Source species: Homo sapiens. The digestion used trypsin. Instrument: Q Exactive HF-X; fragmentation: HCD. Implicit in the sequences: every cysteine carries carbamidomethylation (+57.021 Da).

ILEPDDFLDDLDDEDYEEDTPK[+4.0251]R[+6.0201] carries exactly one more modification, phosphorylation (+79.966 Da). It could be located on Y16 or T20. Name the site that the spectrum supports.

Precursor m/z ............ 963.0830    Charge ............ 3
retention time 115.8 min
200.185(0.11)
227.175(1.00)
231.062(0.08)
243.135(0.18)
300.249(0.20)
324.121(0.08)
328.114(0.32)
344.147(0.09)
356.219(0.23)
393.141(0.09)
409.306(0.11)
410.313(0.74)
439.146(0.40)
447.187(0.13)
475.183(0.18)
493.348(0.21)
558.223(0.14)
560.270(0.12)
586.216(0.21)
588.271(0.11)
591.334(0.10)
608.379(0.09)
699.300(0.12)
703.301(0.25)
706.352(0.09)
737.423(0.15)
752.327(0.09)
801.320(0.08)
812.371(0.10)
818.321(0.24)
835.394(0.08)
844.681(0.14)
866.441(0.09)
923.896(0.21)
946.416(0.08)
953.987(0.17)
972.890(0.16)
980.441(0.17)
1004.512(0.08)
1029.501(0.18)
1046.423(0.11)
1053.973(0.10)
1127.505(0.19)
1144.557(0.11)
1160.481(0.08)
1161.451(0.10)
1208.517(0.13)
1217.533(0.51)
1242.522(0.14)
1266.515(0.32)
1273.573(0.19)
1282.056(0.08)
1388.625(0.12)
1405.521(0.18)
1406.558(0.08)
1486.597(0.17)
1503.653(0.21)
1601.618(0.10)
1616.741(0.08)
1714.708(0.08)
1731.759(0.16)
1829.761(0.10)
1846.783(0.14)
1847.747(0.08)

What is seen for y4 at 591.334, y5 at 706.352 and y6 at 835.394 fits T20 and does not fit Y16. The location is T20: ILEPDDFLDDLDDEDYEEDT[+79.9663]PK[+4.0251]R[+6.0201].

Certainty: high
Assignments: 227.175 b2; 231.062 internal DD; 243.135 internal LE; 328.114 internal PDD; 344.147 internal LDD; 356.219 b3; 410.313 y3; 475.183 internal PDDF; 493.348 y4-H3PO4; 588.271 internal PDDFL; 591.334 y4; 608.379 y5-H3PO4; 706.352 y5; 737.423 y6-H3PO4; 752.327 y12-H3PO4²⁺; 801.320 y12²⁺; 812.371 b7-H2O; 835.394 y6; 844.681 y20³⁺; 923.896 y15-H3PO4²⁺; 946.416 y7-H2O; 972.890 y15²⁺; 980.441 y16-H3PO4²⁺; 1053.973 y17-H3PO4²⁺; 1127.505 y8; 1144.557 y9-H3PO4; 1160.481 y18²⁺; 1217.533 y20-H3PO4²⁺; 1242.522 y9; 1266.515 y20²⁺; 1273.573 y10-H3PO4; 1282.056 y21-H3PO4²⁺; 1388.625 y11-H3PO4; 1486.597 y11; 1503.653 y12-H3PO4; 1601.618 y12; 1616.741 y13-H3PO4; 1714.708 y13; 1731.759 y14-H3PO4; 1829.761 y14; 1846.783 y15-H3PO4